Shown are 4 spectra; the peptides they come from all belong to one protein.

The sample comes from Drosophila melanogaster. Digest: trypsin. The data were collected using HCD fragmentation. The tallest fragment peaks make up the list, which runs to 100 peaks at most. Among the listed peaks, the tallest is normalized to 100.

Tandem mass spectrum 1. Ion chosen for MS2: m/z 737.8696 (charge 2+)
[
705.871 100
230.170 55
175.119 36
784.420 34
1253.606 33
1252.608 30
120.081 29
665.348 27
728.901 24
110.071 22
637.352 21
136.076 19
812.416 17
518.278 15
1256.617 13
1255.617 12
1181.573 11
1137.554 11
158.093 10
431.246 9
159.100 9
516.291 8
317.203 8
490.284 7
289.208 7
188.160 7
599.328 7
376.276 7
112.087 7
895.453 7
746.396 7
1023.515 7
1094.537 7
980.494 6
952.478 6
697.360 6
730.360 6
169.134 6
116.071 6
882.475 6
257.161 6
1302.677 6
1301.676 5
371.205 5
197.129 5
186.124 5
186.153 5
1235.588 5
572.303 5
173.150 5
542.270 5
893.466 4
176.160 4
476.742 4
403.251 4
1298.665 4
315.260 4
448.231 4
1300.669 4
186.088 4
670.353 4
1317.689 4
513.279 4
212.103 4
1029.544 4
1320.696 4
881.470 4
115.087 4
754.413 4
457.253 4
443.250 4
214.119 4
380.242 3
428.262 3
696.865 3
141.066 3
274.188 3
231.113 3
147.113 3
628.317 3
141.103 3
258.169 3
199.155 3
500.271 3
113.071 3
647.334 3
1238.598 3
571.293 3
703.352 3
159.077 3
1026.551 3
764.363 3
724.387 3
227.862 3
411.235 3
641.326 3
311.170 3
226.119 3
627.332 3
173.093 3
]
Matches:
- (+229.16)-SNSFFM(+15.99)GANVR | 0.99
Fragment ions: 705.871 = precursor-CH4SO++, 230.170 = whole tag, 175.119 = y1, 784.420 = a5, 120.081 = F immonium, 665.348 = b4, 637.352 = a4, 812.416 = b5, 518.278 = b3, 1137.554 = b9-CH4SO, 158.093 = y1-NH3, 431.246 = b2, 516.291 = y5, 317.203 = b1, 490.284 = a3, 289.208 = a1, 599.328 = y6-CH4SO, 112.087 = R-NH3 immonium, 895.453 = b6-CH4SO, 746.396 = y7-CH4SO, 1023.515 = b8-CH4SO, 1094.537 = y10-CH4SO, 980.494 = y9-CH4SO, 952.478 = b7-CH4SO, 257.161 = y2-NH3, 371.205 = y3-NH3, 893.466 = y8-CH4SO, 403.251 = a2, 274.188 = y2, 500.271 = b3-H2O, 647.334 = b4-H2O

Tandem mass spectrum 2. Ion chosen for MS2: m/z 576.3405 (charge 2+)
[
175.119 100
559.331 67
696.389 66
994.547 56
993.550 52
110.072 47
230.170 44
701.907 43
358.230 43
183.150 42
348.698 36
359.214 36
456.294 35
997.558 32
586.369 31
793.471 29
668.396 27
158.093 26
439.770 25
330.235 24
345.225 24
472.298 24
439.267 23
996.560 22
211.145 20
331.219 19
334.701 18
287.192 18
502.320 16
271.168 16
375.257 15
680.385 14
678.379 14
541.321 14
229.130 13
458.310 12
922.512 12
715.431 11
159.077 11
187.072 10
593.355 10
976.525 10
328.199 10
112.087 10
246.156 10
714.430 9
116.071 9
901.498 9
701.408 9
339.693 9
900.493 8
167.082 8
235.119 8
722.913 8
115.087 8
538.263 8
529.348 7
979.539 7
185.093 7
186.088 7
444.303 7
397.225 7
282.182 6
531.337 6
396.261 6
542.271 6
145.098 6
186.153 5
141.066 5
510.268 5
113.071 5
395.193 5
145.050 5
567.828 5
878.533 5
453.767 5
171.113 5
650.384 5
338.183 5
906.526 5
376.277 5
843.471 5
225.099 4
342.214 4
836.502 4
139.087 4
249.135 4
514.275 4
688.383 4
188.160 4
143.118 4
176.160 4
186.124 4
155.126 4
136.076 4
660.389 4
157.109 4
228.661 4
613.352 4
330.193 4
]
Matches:
- (+229.16)-ELSHPIAR | 0.99
Fragment ions: 175.119 = y1, 559.331 = b3, 696.389 = b4, 110.072 = H immonium, 230.170 = whole tag, 183.150 = int. PI-CO, 348.698 = b4++, 359.214 = b1, 456.294 = y4, 793.471 = y7, 668.396 = a4, 158.093 = y1-NH3, 472.298 = b2, 439.267 = y4-NH3, 211.145 = int. PI, 331.219 = a1, 680.385 = y6, 678.379 = b4-H2O, 541.321 = b3-H2O, 229.130 = y2-NH3, 593.355 = y5, 112.087 = R-NH3 immonium, 246.156 = y2, 339.693 = b4-H2O++, 235.119 = int. HP, 444.303 = a2, 397.225 = b5++, 282.182 = int. PIA, 531.337 = a3, 567.828 = precursor-NH3++, 878.533 = a6, 453.767 = b6++, 338.183 = int. LSH, 906.526 = b6, 225.099 = int. SH, 342.214 = y3-NH3, 157.109 = y1-H2O

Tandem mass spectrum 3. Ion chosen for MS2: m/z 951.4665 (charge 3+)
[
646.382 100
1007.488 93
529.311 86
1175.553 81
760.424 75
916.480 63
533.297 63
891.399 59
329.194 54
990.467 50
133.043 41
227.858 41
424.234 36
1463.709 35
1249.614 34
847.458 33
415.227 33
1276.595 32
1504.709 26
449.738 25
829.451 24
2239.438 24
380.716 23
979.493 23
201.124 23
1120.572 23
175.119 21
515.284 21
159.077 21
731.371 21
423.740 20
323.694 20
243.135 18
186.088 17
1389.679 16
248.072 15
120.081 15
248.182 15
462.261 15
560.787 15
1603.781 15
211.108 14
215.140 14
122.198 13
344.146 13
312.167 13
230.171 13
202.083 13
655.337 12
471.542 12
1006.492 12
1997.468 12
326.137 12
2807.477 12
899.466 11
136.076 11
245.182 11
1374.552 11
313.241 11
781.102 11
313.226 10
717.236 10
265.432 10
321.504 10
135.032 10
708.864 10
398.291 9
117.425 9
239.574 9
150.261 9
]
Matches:
- (+229.16)-MTAINSC(+57.02)IEVDLTGQVC(+57.02)SDSIGPR | 0.99
Fragment ions: 646.382 = b4, 1007.488 = b7, 529.311 = y5, 1175.553 = y11, 760.424 = b5, 533.297 = b3, 891.399 = y8, 329.194 = y3, 990.467 = y9, 133.043 = C(cam) immonium, 1463.709 = b11, 1249.614 = b9, 847.458 = b6, 1276.595 = y12, 1504.709 = y14, 829.451 = b6-H2O, 979.493 = a7, 201.124 = int. SI, 1120.572 = b8, 175.119 = y1, 515.284 = b3-H2O, 159.077 = int. TG, 731.371 = y7, 243.135 = int. IE, 186.088 = int. GQ, 1389.679 = y13, 248.072 = int. SC(+57.02), 462.261 = b2, 1603.781 = y15, 215.140 = int. LT, 344.146 = int. EVD, 312.167 = y3-NH3, 230.171 = whole tag, 202.083 = int. NS, 326.137 = int. EVD-H2O

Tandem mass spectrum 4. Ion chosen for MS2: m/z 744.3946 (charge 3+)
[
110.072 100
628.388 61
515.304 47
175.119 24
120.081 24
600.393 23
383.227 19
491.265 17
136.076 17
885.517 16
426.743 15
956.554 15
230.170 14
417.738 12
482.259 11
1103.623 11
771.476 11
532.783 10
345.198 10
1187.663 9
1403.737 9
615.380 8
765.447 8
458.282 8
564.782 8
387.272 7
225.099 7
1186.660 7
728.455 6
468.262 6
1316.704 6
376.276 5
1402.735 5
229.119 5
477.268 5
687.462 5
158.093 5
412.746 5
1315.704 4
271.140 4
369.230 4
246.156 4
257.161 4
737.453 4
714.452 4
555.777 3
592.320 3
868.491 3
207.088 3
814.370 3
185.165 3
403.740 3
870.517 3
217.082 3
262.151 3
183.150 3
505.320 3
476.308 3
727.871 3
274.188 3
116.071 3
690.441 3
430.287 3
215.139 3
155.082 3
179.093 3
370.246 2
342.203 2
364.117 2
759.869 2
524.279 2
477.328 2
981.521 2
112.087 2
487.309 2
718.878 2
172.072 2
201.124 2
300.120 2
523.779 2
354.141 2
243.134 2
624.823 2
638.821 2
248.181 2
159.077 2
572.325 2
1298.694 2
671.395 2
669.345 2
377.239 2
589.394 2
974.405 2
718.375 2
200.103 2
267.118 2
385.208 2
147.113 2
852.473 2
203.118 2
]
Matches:
- (+229.16)-DLGIHSEM(+15.99)FANGVVELVR | 0.99
Fragment ions: 110.072 = H immonium, 628.388 = b4, 515.304 = b3, 175.119 = y1, 120.081 = F immonium, 600.393 = a4, 383.227 = b5++, 491.265 = b7++, 885.517 = y8, 426.743 = b6++, 956.554 = y9, 230.170 = whole tag, 417.738 = b6-H2O++, 482.259 = b7-H2O++, 1103.623 = y10, 771.476 = y7, 345.198 = b1, 1187.663 = y11-CH4SO 13C, 615.380 = y5, 765.447 = b5, 458.282 = b2, 564.782 = b8++, 387.272 = y3, 225.099 = int. HS, 1186.660 = y11-CH4SO, 1316.704 = y12-CH4SO 13C, 1402.735 = y13-CH4SO, 229.119 = int. VE, 158.093 = y1-NH3, 1315.704 = y12-CH4SO, 271.140 = int. NGV, 257.161 = y2-NH3, 737.453 = a5, 714.452 = y6, 555.777 = b8-H2O++, 868.491 = y8-NH3, 207.088 = int. HS-H2O, 217.082 = int. SE, 274.188 = y2, 430.287 = a2, 215.139 = int. EL-CO, 370.246 = y3-NH3, 342.203 = int. VEL, 364.117 = int. SEM(+15.99), 981.521 = b7, 112.087 = R-NH3 immonium, 487.309 = a3, 172.072 = int. NG, 201.124 = int. VE-CO, 354.141 = int. HSE, 243.134 = int. EL, 377.239 = y7-H2O++, 385.208 = int. GVVE, 852.473 = b6

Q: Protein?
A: GM14349p (anon-WO0153538.36, Q9VAC1).

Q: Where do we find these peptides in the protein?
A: ELSHPIAR (37-44), SNSFFMGANVR (116-126), DLGIHSEMFANGVVELVR (272-289), MTAINSCIEVDLTGQVCSDSIGPR (346-369).

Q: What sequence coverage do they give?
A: In residues: 61 of 477, or 13%.